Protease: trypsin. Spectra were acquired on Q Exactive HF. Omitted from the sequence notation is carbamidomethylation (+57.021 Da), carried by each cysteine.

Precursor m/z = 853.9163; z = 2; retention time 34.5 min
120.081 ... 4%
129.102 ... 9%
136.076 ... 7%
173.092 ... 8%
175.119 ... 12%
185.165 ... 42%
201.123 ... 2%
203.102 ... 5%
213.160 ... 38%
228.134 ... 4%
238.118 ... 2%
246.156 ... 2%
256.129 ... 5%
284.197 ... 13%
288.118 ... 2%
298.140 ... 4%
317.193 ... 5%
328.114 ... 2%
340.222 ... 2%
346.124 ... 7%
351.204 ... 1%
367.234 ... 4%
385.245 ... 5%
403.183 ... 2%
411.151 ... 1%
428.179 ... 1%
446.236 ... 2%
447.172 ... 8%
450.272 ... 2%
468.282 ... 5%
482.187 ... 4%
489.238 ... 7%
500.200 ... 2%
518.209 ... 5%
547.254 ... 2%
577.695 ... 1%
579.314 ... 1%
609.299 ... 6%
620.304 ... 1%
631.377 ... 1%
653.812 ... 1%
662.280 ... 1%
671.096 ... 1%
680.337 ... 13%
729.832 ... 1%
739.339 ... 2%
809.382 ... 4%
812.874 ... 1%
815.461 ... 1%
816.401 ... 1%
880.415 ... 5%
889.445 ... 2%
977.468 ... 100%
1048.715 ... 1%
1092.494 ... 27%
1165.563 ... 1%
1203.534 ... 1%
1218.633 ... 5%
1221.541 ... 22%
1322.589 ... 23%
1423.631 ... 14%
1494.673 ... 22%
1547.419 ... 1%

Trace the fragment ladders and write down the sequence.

Precursor: m/z 853.9163; charge: 2+; neutral mass: 1705.818 Da.

Beginning at water plus a proton (19.018), read the y ions from the C-terminus:
y1 175.119: +156.101 = R
y2 246.156: +71.037 = A
y3 317.193: +71.037 = A
y4 446.236: +129.043 = E
y5 609.299: +163.063 = Y
y6 680.337: +71.038 = A
y7 809.382: +129.045 = E
y8 880.415: +71.033 = A
y9 977.468: +97.053 = P
y10 1092.494: +115.026 = D
y11 1221.541: +129.047 = E
y12 1322.589: +101.048 = T
y13 1423.631: +101.042 = T
y14 1494.673: +71.042 = A
MH+ - last y ion: 212.15 = perhaps L/I + V (order unknown)

With a proton (1.007) as the starting point, the b ladder from the N-terminus reads:
b2 213.160: +212.153 = perhaps L/I + V (order unknown)
b3 284.197: +71.037 = A
b4 385.245: +101.048 = T

Combined: <gap 212.153>ATTEDPAEAYEAAR. These steps give only the mass of each gap.

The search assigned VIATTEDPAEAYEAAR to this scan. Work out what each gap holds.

212.153 Da is VI, whose residues add up to 212.152.
Peptide mass: 1705.816 Da (calculated).

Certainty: secure
Fragment matches: y1 (175.119); y2 (246.156); y3 (317.193); y4 (446.236); y5 (609.299); y6 (680.337); y7 (809.382); y8 (880.415); y9 (977.468); y9++ (489.238); y10 (1092.494); y11 (1221.541); y12 (1322.589); y13 (1423.631); y14 (1494.673); b2 (213.160); b3 (284.197); b4 (385.245); y11-H2O (1203.534); b4-H2O (367.234); b5-H2O (468.282); a2 (185.165); internal-AT (173.092); internal-TT (203.102); internal-PAE (298.140); internal-TED-H2O (328.114); internal-TED (346.124); internal-ATTE (403.183); internal-TTED (447.172); imm(Y) (136.076)